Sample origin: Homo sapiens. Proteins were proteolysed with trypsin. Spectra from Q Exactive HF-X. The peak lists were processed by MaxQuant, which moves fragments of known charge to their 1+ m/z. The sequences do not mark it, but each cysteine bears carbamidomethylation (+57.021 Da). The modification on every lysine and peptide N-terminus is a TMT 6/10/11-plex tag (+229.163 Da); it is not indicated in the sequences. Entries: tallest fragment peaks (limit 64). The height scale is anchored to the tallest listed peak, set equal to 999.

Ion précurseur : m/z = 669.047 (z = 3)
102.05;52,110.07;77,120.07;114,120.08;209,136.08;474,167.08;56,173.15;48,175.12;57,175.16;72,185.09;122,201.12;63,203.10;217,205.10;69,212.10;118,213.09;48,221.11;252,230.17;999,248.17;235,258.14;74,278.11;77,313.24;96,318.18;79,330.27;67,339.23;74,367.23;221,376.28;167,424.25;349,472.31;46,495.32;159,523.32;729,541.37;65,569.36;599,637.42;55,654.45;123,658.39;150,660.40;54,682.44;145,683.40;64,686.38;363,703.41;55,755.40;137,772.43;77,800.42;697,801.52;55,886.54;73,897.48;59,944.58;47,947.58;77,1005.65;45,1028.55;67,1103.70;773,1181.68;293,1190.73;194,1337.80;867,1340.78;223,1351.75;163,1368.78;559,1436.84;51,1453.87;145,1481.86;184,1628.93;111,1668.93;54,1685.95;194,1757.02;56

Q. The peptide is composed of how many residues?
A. 14 residues long.

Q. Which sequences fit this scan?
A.
1. HGVYNPNKIFGVTT (near certain, 99%)

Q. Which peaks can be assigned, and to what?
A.
y_1-H2O 102.05
immonium H 110.07
y_1 120.07
immonium F 120.08
immonium Y 136.08
internal VT 201.12
y_2-H2O 203.10
internal FG 205.10
internal NP 212.10
y_2 221.11
cleaved tag 230.17
internal GVT 258.14
internal YN 278.11
internal IFG 318.18
a_1 339.23
b_1 367.23
b_2 424.25
internal NK 472.31
a_3 495.32
b_3 523.32
internal PNK 569.36
a_4 658.39
internal PNKI 682.44
internal NPNK 683.40
b_4 686.38
a_5 772.43
b_5 800.42
internal PNKIFG 886.54
b_6 897.48
a_8 1340.78
b_8-NH3 1351.75
b_8 1368.78
a_9 1453.87
b_9 1481.86
b_10 1628.93
b_11-NH3 1668.93
b_11 1685.95

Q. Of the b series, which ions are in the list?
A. b1, b2, b3, b4, b5, b6, b8, b9, b10 and b11.

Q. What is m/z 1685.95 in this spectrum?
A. m/z 1685.95 is b_11: the first 11 residues (HGVYNPNKIFG), charge 1+.

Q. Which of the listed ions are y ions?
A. y1 and y2.

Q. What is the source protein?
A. Malate dehydrogenase, mitochondrial (MDH2, P40926), residues 158 to 171.